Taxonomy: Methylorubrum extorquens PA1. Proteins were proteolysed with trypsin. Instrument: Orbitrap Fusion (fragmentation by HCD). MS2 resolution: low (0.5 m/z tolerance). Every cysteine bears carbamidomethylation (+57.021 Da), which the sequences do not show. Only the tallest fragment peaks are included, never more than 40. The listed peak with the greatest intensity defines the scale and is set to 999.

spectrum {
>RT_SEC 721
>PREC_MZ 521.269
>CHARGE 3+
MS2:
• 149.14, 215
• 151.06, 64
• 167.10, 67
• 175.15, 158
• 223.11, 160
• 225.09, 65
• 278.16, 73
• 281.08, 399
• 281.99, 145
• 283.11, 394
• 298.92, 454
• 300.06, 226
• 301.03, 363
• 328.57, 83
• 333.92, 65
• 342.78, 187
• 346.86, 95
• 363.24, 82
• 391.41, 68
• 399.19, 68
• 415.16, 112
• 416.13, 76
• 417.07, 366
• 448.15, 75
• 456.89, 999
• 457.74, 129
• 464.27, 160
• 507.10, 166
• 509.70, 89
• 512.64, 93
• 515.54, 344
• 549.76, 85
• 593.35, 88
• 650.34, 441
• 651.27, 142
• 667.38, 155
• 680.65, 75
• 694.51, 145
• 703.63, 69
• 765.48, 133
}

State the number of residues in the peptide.
It contains 13 residues.

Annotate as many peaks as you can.
mz,ion
175.15,y1 +R
363.24,y3 +TS
464.27,y4 +T
593.35,y5 +E
650.34,y6 +G
765.48,y7 +D
278.16,b4++
342.78,b5++ +E
399.19,b6++ +I
456.89,b7++ +D
549.76,b9++ +GE
694.51,b12++ +TTS
667.38,b5-NH3
515.54,precursor-H2O+++
651.27,y6 isotope

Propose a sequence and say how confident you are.
#1 IRREEIDGETTSR [0.99]